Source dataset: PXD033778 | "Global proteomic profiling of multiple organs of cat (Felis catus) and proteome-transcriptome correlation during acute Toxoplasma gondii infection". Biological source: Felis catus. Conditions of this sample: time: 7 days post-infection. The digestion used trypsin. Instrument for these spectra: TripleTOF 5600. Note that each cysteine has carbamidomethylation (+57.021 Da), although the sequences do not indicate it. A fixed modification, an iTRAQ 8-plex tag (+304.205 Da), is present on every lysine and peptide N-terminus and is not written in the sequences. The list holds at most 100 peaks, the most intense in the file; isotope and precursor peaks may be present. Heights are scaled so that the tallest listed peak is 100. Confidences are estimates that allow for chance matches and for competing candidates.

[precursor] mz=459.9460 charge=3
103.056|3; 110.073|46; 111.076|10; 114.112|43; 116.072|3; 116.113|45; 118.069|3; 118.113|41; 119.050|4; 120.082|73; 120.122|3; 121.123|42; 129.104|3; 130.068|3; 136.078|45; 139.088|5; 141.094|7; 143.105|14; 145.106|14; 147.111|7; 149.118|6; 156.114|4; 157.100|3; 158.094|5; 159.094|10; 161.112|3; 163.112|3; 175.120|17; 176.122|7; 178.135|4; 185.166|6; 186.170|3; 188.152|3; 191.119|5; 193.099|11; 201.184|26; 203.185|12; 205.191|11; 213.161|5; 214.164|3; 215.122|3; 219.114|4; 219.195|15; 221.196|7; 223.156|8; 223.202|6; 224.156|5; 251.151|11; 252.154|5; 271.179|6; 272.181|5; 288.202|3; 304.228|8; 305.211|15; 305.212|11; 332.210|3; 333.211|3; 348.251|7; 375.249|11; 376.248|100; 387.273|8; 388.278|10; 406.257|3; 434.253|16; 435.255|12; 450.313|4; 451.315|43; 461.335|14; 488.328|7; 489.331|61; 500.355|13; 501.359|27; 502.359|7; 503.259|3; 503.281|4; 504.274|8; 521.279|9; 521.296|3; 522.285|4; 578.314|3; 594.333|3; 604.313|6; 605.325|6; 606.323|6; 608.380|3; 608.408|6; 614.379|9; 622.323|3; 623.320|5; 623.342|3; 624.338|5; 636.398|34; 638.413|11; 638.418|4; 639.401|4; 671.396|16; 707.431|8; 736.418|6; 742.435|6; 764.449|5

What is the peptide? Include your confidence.
AIFAGYK
ID confidence: firm, 99%

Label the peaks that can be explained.
b1 (376.248), b2 (489.331), reporter (116.113), imm. Y (136.078), reporter (114.112), y1 (451.315), reporter (121.123), reporter (118.113), b3 (636.398), y3 (671.396), cleaved tag (305.211), y2 (614.379), b4 (707.431), a1 (348.251), y4 (742.435), a3 (608.408), b5 (764.449), reporter (120.122)

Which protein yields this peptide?
Large ribosomal subunit protein eL33 (LOC101083128, A0ABI8APK0), residues 9 to 15; it is shared, with other genes numbering 2.

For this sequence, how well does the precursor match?
The computed m/z is 459.9499; the error is therefore -8.4 ppm.